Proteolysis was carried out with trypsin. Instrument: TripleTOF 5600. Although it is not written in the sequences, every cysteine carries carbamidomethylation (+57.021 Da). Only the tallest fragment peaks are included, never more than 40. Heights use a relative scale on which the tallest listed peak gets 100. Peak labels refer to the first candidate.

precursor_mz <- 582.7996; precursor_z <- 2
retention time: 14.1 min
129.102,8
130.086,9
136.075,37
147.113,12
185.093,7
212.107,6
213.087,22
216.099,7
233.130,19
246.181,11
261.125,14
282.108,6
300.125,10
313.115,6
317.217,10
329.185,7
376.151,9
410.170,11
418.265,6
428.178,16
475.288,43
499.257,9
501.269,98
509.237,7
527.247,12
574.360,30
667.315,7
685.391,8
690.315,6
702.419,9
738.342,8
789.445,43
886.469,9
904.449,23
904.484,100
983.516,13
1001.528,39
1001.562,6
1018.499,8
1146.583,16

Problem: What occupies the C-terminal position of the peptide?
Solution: Residue: lysine (K).

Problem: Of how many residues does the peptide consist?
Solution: 11 residues long.

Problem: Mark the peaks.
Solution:
y1 +K 147.113
y2 +V 246.181
y3 +A 317.217
y4 +T 418.265
y5 +G 475.288
y6 +V 574.360
y7 +Q 702.419
y8 +S 789.445
y9 +D 904.484
y10 +P 1001.528
y10²⁺ 501.269
b2 +YP 261.125
b3 +D 376.151
b6 +SQV 690.315
b10 1018.499
y1-H2O 129.102
y1-NH3 130.086
y7-NH3 685.391
y9-H2O 886.469
y10-H2O 983.516
a2 233.130
int. PD-CO 185.093
int. PD 213.087
int. SQ 216.099
int. VGTA 329.185
int. PDSQ 428.178
int. PDSQV 527.247
Imm-Y 136.075

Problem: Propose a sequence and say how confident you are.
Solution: YPDSQVGTAVK
Certainty: 0.99
Next best: none in contention

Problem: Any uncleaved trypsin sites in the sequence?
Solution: Missed cleavages: none.

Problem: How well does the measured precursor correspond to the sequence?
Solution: The deviation from the calculated m/z of 582.7984 is +2.1 ppm.

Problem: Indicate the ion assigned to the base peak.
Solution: The ion y9 gives the peak at m/z 904.484; it corresponds to the last 9 residues (DSQVGTAVK), charge 1+.

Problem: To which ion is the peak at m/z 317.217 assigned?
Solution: The peak at m/z 317.217 is the ion y3, which here means the last 3 residues (AVK), charge 1+.